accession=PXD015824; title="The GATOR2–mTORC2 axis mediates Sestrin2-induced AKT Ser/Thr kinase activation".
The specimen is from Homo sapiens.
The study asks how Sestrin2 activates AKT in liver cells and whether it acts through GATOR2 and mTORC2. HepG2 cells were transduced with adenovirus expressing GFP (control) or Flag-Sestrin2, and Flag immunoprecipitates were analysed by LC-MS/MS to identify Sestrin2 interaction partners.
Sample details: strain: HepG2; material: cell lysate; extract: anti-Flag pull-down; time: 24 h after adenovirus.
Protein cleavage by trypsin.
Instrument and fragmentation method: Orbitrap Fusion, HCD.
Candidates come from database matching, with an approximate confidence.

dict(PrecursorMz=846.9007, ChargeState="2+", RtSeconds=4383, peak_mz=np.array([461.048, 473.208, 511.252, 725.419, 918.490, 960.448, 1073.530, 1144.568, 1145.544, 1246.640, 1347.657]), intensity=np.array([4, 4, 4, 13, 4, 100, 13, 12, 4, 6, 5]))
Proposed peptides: {"VSC(+57.02)TTAIPTPEEMTR": "possible, 60%"}
Neutral mass: 1691.787 Da
Ions assigned:
y8: 960.448
y9: 1073.530
y10: 1144.568